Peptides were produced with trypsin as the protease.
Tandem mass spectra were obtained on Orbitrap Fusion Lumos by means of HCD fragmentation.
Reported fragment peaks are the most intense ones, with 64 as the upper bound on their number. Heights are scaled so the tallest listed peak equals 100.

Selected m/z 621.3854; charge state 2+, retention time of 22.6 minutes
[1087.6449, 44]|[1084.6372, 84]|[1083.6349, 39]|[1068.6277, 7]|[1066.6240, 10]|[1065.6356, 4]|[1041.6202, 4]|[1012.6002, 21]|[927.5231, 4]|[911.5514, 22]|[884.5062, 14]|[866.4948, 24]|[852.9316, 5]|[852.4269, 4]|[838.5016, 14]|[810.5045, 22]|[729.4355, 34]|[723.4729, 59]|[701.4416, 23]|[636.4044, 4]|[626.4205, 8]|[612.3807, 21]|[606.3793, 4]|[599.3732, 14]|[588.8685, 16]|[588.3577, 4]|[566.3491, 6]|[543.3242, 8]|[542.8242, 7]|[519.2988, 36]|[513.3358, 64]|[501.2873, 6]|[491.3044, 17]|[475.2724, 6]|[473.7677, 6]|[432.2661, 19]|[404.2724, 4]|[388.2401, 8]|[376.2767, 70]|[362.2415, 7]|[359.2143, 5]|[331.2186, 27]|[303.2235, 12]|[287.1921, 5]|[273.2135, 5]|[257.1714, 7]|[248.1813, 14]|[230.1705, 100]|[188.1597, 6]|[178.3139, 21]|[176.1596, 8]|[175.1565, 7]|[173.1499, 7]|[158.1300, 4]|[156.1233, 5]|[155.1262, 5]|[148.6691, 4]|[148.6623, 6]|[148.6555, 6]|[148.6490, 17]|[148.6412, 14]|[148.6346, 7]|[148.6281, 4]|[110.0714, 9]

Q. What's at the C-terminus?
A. Lysine, i.e. K.

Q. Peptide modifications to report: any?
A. Yes, this peptide has a TMT 6/10/11-plex tag on the N-terminus and a TMT 6/10/11-plex tag on K7.

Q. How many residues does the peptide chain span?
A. 7 amino acid residues.

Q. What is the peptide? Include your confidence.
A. [TMT6plex]-TTSPIHK[TMT6plex] (confidence 99%)

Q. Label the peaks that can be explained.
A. y1 (376.2767); y2 (513.3358); y3 (626.4205); y4 (723.4729); y4^2 (362.2415); y5 (810.5045); y6 (911.5514); b1 (331.2186); b2 (432.2661); b3 (519.2988); b5 (729.4355); b6 (866.4948); b3-18 (501.2873); a1 (303.2235); a2 (404.2724); a3 (491.3044); a5 (701.4416); a6 (838.5016); p-18^2 (612.3807); immonium H (110.0714); tag ion (230.1705)